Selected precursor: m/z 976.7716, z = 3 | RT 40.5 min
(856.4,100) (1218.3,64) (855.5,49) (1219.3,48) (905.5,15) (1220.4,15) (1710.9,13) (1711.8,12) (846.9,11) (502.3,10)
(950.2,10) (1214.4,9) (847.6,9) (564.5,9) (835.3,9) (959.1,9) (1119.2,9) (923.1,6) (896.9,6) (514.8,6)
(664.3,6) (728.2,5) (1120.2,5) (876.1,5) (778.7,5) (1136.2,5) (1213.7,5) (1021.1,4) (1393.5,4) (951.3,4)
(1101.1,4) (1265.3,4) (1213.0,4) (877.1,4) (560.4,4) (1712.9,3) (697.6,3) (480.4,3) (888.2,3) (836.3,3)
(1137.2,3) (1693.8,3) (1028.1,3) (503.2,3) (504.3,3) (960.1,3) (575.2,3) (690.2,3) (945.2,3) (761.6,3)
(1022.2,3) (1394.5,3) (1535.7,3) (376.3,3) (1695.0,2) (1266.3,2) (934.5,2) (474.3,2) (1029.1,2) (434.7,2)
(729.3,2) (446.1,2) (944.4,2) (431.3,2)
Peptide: (tmt)-SGGAPEC(cam)AC(cam)VPGYQEDAN(deam)GNC(cam)QK(tmt)
Certainty: fairly high
Close rivals: n/a
Chemical formula: C113[13C]8H188N32[15N]2O44S3
Mass error: +1.4 ppm
Share of listed intensity explained: 59%
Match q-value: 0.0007
Species: Homo sapiens
Measured neutral mass: 2927.293 Da
Order taken from the database: S1-G3, P5-E6, P11-G12, E15-A17, G19-N20
Peak annotations: 376.3 y1, 431.3 b3, 502.3 b4, 503.2 b4 13C, 664.3 y3, 728.2 b6, 729.3 b6 13C, 778.7 y11^2+, 835.3 y5, 836.3 y5 13C, 846.9 y13-H2O^2+, 855.5 y13^2+, 888.2 b7, 905.5 y14^2+, 950.2 y6, 951.3 y6 13C, 959.1 b8, 960.1 b8 13C, 1119.2 b9, 1120.2 b9 13C, 1213.0 b21^2+, 1214.4 y19^2+, 1218.3 b10, 1219.3 b10 13C, 1265.3 y9, 1266.3 y9 13C, 1393.5 y10, 1394.5 y10 13C, 1535.7 b13, 1710.9 y13, 1711.8 y13 13C

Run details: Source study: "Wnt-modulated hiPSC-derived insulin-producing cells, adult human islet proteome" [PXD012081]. The sample derives from Homo sapiens. Experimental condition: run type: fraction series; material: hiPSC-derived pancreatic endocrine cells and adult pancreatic islets (mixed in TMT pool); extract: basic pH reversed-phase peptide fraction. Protein cleavage by trypsin. For these measurements the instrument was Orbitrap Fusion and fragmentation was done by CID. Fragment tolerance: 0.5 m/z.